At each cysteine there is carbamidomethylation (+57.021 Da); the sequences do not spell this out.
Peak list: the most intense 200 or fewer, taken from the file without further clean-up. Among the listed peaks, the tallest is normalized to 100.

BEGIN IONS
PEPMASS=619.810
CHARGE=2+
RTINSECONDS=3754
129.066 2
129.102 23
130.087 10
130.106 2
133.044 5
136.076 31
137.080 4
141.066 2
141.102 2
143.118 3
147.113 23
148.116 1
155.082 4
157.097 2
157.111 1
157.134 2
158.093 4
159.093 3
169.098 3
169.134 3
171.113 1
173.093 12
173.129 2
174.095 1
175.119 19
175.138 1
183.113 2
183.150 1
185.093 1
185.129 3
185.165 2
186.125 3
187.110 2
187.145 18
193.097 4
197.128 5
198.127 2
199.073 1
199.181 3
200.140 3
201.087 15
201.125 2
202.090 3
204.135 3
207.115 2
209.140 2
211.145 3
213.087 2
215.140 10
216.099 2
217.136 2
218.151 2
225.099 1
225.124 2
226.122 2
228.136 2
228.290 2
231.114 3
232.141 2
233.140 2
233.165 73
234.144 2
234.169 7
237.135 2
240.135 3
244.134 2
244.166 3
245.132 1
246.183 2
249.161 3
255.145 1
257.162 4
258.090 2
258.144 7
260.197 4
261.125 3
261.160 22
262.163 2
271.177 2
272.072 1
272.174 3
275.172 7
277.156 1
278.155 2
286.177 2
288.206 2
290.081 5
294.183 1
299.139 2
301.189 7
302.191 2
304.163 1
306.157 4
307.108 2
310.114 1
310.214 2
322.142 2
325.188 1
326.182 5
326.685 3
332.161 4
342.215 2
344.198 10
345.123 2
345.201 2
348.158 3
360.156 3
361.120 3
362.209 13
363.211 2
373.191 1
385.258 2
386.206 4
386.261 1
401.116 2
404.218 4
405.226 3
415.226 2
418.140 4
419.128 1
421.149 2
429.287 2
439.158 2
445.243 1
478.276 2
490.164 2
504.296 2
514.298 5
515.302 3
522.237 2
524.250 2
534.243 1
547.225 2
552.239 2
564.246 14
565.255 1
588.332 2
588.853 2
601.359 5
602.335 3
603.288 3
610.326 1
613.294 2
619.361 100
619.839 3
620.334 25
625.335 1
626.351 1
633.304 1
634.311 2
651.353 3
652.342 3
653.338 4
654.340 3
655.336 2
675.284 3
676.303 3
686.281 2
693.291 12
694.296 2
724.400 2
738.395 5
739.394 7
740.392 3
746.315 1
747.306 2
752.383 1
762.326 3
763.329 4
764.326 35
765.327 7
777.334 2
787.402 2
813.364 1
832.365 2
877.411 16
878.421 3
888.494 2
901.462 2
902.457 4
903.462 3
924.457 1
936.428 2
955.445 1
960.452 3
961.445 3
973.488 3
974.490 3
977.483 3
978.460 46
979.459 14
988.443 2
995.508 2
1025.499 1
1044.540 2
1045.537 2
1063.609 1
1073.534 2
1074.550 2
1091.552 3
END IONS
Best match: FITLAECEQK
Certainty: 99%
Modifications: only the fixed ones
Molecular formula: C54H87N13O18S
Bond coverage: 9 of 9
Protein's organism: Bombyx mori
Neutral mass: 1237.605 Da
What each peak is: y(1)-H2O+ at 129.102 | y(1)-NH3+ at 130.087 | y(1)-H2O+ isotope at 130.106 | immonium C(cam) at 133.044 | y(1)+ at 147.113 | y(1)+ isotope at 148.116 | internal-LA-CO at 157.134 | internal-AE-CO at 173.093 | internal-AE-CO isotope at 174.095 | internal-LA at 185.129 | internal-IT-CO at 187.145 | internal-IT-H2O at 197.128 | internal-AE at 201.087 | internal-AE isotope at 202.090 | internal-IT at 215.140 | a(2)+ at 233.165 | a(2)+ isotope at 234.169 | y(2)-H2O+ at 257.162 | y(2)-NH3+ at 258.144 | b(2)+ at 261.160 | b(2)+ isotope at 262.163 | internal-EC-H2O at 272.072 | y(2)+ at 275.172 | internal-TLA at 286.177 | internal-EC at 290.081 | b(3)-H2O+ at 344.198 | b(3)-H2O+ isotope at 345.201 | internal-AEC at 361.120 | b(3)+ at 362.209 | b(3)+ isotope at 363.211 | y(3)-H2O+ at 386.206 | internal-ECE-H2O at 401.116 | y(3)+ at 404.218 | internal-CEQ at 418.140 | internal-ECE at 419.128 | internal-AECE at 490.164 | y(4)-NH3+ at 547.225 | y(4)+ at 564.246 | y(4)+ isotope at 565.255 | y(5)-H2O+ at 675.284 | y(5)+ at 693.291 | y(5)+ isotope at 694.296 | y(6)-H2O+ at 746.315 | y(6)-NH3+ at 747.306 | y(6)+ at 764.326 | y(6)+ isotope at 765.327 | y(7)+ at 877.411 | y(7)+ isotope at 878.421 | y(8)-H2O+ at 960.452 | y(8)+ at 978.460 | y(8)+ isotope at 979.459 | y(9)-H2O+ at 1073.534 | y(9)+ at 1091.552

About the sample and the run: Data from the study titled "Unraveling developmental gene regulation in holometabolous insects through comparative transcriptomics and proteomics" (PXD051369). Sample organism: Bombyx mori. Sample details: material: whole animal; time: pupa, day 3 post-pupation; stage: pupa. For digestion, trypsin was used. Acquired on Orbitrap Exploris 480 with HCD.